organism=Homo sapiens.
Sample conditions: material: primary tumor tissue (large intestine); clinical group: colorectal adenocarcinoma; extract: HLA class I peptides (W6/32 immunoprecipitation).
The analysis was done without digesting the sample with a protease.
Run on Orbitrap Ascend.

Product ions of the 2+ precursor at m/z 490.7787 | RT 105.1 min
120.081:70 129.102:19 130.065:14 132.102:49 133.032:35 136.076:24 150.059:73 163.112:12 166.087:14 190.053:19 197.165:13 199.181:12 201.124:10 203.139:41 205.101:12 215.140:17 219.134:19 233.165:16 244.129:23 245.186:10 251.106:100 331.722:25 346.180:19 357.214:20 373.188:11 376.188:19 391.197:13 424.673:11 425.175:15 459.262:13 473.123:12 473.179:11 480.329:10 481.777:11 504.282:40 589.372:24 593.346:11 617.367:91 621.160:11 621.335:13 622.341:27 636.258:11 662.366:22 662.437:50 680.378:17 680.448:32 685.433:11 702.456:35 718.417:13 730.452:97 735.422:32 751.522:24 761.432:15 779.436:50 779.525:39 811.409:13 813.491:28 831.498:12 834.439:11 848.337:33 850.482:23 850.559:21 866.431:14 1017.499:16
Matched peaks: 150.059 -> y1 +M, 251.106 -> y2 +T, 244.129 -> b2 +KD, 391.197 -> b3 +F, 504.282 -> b4 +I, 617.367 -> b5 +L, 730.452 -> b6 +L, 831.498 -> b7 +T, 346.180 -> y3-H2O, 459.262 -> y4-H2O, 834.439 -> y7-H2O, 373.188 -> b3-H2O, 357.214 -> b6-NH3^2+, 813.491 -> b7-H2O, 589.372 -> a5, 702.456 -> a6, 481.777 -> p-H2O^2+, 376.188 -> int. DFI, 120.081 -> F immonium
Proposed sequence: KDFILLTM
Confidence in the match: 99%
Lower-ranked matches: none
Mods: none
Formula: C46H77N9O12S
Precursor mass error: +1.6 ppm
Bonds covered: 6 of 7
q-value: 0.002